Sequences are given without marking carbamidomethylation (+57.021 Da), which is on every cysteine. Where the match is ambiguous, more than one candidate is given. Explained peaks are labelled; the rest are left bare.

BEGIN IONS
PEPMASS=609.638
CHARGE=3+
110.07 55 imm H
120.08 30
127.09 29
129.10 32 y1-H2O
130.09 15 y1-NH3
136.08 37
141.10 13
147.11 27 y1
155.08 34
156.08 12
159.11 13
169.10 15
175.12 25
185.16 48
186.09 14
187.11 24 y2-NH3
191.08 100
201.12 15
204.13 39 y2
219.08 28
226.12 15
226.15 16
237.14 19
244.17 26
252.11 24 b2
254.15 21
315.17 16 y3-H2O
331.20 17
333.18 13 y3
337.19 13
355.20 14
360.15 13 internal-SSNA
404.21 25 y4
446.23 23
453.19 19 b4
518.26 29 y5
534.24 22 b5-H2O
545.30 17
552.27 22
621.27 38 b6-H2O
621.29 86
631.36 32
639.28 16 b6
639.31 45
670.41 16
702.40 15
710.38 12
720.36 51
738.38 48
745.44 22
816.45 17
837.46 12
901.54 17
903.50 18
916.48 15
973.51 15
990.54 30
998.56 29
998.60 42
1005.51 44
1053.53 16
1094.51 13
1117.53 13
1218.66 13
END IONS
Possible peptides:
#1 HNNSVSVVSSNALNAEGK (very likely, 90%)
Formula: C74H123N25O29; Calculated monoisotopic mass: 1825.8919 Da; Intensity explained: 25%; Bond coverage: 8 of 17; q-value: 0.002; Stretches of unproven order: H1-N2, N3-S4, V5-S6, V7-L13

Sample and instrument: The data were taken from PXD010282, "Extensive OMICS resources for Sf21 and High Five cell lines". Species in the dataset: Spodoptera frugiperda and Trichoplusia ni. Sample conditions: strain: Sf21; material: cells; extract: tryptic peptides, high pH reversed-phase prefractionated; method: MaxQuant Andromeda peak list, HCD FTMS. The protease used was trypsin. Charge deconvolution was applied to those fragments whose charge was readable.